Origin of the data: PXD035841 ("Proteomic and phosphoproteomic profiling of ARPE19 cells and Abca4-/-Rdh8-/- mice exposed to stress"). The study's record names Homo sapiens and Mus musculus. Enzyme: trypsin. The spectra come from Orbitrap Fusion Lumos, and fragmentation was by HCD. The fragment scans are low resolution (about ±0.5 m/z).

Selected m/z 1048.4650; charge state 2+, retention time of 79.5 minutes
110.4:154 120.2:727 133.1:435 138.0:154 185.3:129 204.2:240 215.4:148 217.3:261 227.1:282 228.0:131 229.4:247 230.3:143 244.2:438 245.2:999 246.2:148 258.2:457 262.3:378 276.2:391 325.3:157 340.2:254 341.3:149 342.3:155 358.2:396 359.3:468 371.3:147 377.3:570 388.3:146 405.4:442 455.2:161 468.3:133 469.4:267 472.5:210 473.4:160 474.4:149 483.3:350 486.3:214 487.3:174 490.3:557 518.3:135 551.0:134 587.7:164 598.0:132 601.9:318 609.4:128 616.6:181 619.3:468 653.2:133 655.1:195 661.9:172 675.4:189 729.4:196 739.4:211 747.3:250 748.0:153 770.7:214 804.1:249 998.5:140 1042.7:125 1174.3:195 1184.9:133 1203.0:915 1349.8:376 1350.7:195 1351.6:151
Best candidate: VFVHGDDLDGFFQEIDEN
Confidence in the match: 99%
Competing matches: none found
PTMs: none
Precursor error: -0.8 ppm
Share of listed intensity explained: 43%
Cleavages seen: 10 of 17
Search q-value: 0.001
Protein's organism: Mus musculus
Precursor neutral mass: 2094.915 Da
Termini: one end was not made by the enzyme
Order taken from the database: V1-H4, G5-D7, L8-D9, G10-F11
Fragment matches: 110.4 imm(H) | 120.2 imm(F) | 133.1 y_1 | 229.4 b_2-H2O | 245.2 y_2-NH3 | 262.3 y_2 | 377.3 y_3 | 483.3 b_4 | 490.3 y_4 | 601.9 b_11 2+ | 619.3 y_5 | 675.4 b_12 2+ | 729.4 y_6-H2O | 739.4 b_13 2+ | 747.3 y_6 | 770.7 b_7 | 804.1 b_14 2+ | 998.5 b_9 | 1349.8 b_12 | 1350.7 b_12 isotope